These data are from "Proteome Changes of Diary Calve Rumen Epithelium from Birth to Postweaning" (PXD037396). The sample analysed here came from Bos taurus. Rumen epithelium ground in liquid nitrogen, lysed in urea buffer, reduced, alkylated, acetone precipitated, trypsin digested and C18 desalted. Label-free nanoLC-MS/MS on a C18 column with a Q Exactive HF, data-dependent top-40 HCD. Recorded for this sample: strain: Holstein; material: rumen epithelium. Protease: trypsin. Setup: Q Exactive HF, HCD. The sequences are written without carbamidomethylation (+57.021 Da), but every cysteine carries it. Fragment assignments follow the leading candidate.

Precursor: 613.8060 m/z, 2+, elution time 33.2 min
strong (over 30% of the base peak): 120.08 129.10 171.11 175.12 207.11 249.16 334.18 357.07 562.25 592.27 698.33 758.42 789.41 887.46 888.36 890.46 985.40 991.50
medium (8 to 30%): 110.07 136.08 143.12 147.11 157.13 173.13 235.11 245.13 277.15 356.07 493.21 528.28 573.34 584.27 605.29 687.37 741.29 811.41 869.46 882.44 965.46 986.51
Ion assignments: y1 +R (175.12); y5 (698.33); y6 +L (811.41); y7 +A (882.44); b8 (965.46); a2 (157.13); precursor-NH3(2+) (605.29); imm(Y) (136.08)
Leading candidate: LACALYLCSR (0.90)
Formula: C52H87N15O15S2
Precursor error: +2.2 ppm
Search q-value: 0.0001
Protein: Receptor-interacting serine/threonine-protein kinase 1 (RIPK1, A0AAF6DMH7)
Position in protein: 647-656
Taxon: Bos taurus
Observed mass: 1225.597 Da
Likely also present: SFTTSEGDLLR [z=2] - b2 (235.11); y5 (573.34); y7 (789.41); y8 (890.46); y9 (991.50)